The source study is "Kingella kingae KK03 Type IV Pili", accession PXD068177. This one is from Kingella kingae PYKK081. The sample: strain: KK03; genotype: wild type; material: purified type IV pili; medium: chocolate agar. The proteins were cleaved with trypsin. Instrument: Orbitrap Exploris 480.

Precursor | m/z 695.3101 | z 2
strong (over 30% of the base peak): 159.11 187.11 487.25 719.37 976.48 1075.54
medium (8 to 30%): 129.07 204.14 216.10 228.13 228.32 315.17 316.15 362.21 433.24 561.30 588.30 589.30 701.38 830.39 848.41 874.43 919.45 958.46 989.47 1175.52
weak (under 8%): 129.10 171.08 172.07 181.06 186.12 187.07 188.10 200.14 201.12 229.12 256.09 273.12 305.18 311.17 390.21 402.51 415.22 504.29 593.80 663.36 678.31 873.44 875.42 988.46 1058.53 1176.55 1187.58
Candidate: TNGEDGDLTPGGEK (95%)
PTMs: none
Elemental formula: C55H88N16O26
Share of listed intensity explained: 26%
Precursor neutral mass: 1388.606 Da
What each peak is:
487.25 y5
315.17 y3-H2O
701.38 y7
316.15 y3-NH3
216.10 b2
588.30 y6
129.10 y1-H2O
273.12 b3
873.44 y9
188.10 a2
988.46 y10
256.09 b3-NH3